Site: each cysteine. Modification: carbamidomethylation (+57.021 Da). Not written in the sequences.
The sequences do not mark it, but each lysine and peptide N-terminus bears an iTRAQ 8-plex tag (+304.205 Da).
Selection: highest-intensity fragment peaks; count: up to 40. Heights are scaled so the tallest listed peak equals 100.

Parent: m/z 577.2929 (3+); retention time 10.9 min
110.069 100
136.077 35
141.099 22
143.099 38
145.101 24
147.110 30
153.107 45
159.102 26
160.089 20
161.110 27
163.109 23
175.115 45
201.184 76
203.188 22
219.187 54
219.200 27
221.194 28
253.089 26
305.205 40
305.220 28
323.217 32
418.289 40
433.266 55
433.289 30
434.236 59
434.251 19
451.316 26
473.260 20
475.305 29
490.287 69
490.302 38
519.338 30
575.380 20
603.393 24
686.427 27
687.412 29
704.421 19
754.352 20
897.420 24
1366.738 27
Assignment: QGITEGSGFDASTR
Estimated confidence: strong
Molecular formula: C65[13C]7H116N21[15N]O27; Share of listed intensity explained: 25%; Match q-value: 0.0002; Neutral mass: 1728.857 Da; Order not shown by the fragments: I3-T4, G6-D10, A11-T13
Annotated peaks:
- y1, 175.115
- b1, 433.266
- y4, 434.236
- b2-17, 473.260
- b2, 490.287
- a3, 575.380
- b4-18, 686.427
- b4, 704.421
- y9, 897.420

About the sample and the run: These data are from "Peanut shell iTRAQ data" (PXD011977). In terms of species, the sample is from Arachis hypogaea. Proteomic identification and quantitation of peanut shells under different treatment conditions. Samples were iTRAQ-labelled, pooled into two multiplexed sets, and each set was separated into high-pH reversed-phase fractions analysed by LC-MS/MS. Experimental condition: run type: fraction series; material: shell; extract: high-pH reversed-phase peptide fraction; itraq channels: mixed treatment conditions. Protease for the digest: trypsin. Instrument used: TripleTOF 5600.